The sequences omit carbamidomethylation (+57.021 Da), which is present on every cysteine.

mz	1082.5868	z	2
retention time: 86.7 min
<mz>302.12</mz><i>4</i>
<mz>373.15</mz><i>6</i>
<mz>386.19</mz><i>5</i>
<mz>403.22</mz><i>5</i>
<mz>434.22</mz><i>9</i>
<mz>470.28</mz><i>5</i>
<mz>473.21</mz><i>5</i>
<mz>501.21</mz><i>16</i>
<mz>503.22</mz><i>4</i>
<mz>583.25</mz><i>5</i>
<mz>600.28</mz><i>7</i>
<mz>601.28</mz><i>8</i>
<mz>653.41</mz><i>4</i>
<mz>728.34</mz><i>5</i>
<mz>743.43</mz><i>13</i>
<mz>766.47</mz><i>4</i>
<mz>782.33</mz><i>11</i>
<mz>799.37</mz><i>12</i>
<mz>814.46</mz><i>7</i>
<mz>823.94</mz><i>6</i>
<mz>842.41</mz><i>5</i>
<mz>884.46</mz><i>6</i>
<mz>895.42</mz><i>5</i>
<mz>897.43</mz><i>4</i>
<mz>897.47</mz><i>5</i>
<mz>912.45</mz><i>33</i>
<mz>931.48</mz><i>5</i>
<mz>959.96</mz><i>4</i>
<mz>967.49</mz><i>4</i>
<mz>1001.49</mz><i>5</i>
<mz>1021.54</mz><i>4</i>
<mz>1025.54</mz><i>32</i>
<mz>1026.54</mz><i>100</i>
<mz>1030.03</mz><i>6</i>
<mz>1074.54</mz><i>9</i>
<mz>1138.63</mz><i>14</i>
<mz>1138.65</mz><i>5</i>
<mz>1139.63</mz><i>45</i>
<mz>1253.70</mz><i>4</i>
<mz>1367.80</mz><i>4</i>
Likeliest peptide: DWAQVQALLLPDAPLVCVR
Confidence: very high
Also possible: -
Intensity explained: 76%; Backbone bonds with an ion: 12 of 18; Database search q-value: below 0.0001; Source protein: Immunity-related GTPase family Q protein (IRGQ, Q8WZA9); Location: 312-330; Protein's organism: Homo sapiens; Precursor neutral mass: 2163.159 Da; Stretches of unproven order: D1-W2, P11-D12, P14-V16, C17-R19
Fragment matches: 302.12 -> b2, 373.15 -> b3, 434.22 -> y3, 473.21 -> a4, 501.21 -> b4, 583.25 -> b5-NH3, 600.28 -> b5, 728.34 -> b6, 743.43 -> y6, 782.33 -> b7-NH3, 799.37 -> b7, 814.46 -> y7, 884.46 -> a8, 895.42 -> b8-NH3, 912.45 -> b8, 1025.54 -> b9, 1026.54 -> y9, 1138.63 -> b10, 1139.63 -> y10

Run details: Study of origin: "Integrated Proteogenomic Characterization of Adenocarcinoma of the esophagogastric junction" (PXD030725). Sample: Homo sapiens. Sample details: material: esophagogastric junction tissue. Enzyme used for proteolysis: trypsin. Data acquired on autoflex.